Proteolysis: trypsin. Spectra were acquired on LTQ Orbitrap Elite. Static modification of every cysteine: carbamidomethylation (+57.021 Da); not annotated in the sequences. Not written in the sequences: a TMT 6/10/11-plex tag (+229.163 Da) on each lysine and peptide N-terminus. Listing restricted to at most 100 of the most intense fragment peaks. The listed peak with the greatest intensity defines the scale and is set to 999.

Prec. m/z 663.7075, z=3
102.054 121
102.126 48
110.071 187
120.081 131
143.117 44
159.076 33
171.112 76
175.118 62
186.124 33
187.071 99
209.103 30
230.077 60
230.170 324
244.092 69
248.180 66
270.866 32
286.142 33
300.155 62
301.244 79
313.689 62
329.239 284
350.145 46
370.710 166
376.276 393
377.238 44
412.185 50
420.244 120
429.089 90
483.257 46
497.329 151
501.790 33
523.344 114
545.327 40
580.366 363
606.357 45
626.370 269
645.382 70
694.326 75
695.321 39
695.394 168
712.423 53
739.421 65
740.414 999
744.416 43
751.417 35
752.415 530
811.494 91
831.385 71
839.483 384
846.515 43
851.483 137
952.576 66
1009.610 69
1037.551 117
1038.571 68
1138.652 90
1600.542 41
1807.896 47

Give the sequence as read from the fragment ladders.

Since the precursor at m/z 663.7075 has charge 3+, its neutral mass is 1988.101 Da.

y fragments, read from the C-terminus, starting with one water and one proton (19.018):
y1 376.276: +357.258 = K(+229.16)
y2 523.344: +147.068 = F
y3 580.366: +57.022 = G
y4 695.394: +115.028 = D
y5 752.415: +57.021 = G
y6 851.483: +99.068 = V
y? 1037.551: +186.068 = tentatively W, or A + D, or E + G, order unknown
From the last y ion up to MH+: 951.56 = a gap, left open

From a start of one proton (1.007), the b ions read from the N-terminal end:
b1 329.239: +328.232 = V with the terminal +229.16
b3 497.329: +168.090 = tentatively A + P, order unknown
b4 626.370: +129.041 = E
b5 740.414: +114.044 = N
b6 839.483: +99.069 = V
b7 952.576: +113.093 = L/I

That gives V<gap 168.090>ENVL<gap 186.068>VGDGFK; these steps do not settle the rest. L = Leu or Ile.

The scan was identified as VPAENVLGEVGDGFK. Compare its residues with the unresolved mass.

Gap 168.090 -> PA (168.090)
Gap 186.068 -> GE (186.064)
Whole peptide: calculated 1988.098 Da, measured 1988.101.

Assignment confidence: 99%
Matched peaks:
* 102.054 = immonium E
* 120.081 = immonium F
* 143.117 = int LG-CO
* 159.076 = int GE-CO
* 171.112 = int LG
* 187.071 = int GE
* 230.077 = int GDG
* 230.170 = cleaved tag
* 244.092 = int EN
* 286.142 = int GEV
* 300.155 = int LGE
* 301.244 = a1
* 329.239 = b1
* 376.276 = y1
* 412.185 = int PAEN
* 497.329 = b3
* 523.344 = y2
* 580.366 = y3
* 626.370 = b4
* 695.394 = y4
* 712.423 = a5
* 740.414 = b5
* 752.415 = y5
* 839.483 = b6
* 851.483 = y6
* 952.576 = b7
* 1037.551 = y8